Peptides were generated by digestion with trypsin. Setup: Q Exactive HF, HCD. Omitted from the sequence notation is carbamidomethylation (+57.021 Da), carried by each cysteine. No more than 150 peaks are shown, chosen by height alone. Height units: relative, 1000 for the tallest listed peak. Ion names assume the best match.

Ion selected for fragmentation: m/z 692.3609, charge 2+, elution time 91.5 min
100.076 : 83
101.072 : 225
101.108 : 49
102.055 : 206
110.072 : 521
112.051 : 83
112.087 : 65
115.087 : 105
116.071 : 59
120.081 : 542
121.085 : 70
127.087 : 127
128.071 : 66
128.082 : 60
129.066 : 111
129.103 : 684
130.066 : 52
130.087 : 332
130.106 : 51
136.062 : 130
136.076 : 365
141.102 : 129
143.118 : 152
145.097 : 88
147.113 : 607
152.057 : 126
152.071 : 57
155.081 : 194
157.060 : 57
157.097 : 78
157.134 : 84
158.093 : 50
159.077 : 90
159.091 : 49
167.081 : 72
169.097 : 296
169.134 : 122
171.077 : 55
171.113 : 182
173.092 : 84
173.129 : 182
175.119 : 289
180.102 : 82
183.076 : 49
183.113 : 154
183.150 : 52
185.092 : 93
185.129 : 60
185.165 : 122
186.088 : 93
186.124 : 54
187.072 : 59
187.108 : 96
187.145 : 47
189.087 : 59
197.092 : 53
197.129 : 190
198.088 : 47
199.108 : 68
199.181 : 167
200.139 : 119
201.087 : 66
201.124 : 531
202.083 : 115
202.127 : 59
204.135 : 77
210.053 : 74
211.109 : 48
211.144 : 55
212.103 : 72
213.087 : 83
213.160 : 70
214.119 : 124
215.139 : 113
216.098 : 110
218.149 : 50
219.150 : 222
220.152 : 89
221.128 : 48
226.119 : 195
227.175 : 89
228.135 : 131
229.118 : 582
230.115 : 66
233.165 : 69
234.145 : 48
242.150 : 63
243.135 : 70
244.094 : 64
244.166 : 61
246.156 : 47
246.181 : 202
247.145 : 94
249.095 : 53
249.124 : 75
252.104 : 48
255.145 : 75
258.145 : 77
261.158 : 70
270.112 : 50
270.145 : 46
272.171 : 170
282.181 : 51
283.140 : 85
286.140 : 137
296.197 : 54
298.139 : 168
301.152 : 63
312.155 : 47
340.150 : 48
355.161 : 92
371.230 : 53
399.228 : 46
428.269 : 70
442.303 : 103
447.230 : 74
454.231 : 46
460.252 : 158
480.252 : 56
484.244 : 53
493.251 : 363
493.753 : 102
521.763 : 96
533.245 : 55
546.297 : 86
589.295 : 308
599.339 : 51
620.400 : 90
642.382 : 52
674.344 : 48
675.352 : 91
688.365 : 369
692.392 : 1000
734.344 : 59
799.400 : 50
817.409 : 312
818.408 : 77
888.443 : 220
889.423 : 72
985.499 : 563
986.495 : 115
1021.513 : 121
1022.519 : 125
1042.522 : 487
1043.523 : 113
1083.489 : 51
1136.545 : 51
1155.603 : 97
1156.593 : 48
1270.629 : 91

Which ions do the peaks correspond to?
175.12 -> y1 | 272.17 -> y2 | 460.25 -> y4 | 589.30 -> y5 | 688.37 -> y6 | 817.41 -> y7 | 888.44 -> y8 | 985.50 -> y9 | 493.25 -> y9++ | 1042.52 -> y10 | 521.76 -> y10++ | 1155.60 -> y11 | 1270.63 -> y12 | 229.12 -> b2 | 399.23 -> b4 | 158.09 -> y1-NH3 | 255.15 -> y2-NH3 | 799.40 -> y7-H2O | 484.24 -> y9-H2O++ | 211.11 -> b2-H2O | 201.12 -> a2 | 371.23 -> a4 | 226.12 -> int. GPA | 286.14 -> int. DLG | 298.14 -> int. PAE | 355.16 -> int. GPAE | 102.06 -> Imm-E | 112.09 -> Imm-R-NH3 | 202.13 -> a2 isotope | 493.75 -> y9++ isotope | 818.41 -> y7 isotope | 986.50 -> y9 isotope | 1043.52 -> y10 isotope

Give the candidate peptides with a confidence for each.
  IDLGPAEVESTPR | near certain, 99%

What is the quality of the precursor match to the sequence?
The theoretical m/z is 692.3594, which gives an error of +2.2 ppm.

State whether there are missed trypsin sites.
Missed cleavages: none.

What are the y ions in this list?
y1, y2, y4, y5, y6, y7, y8, y9, y10, y11 and y12.

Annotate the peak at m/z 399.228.
m/z 399.228 is b4: the first 4 residues (IDLG), charge 1+.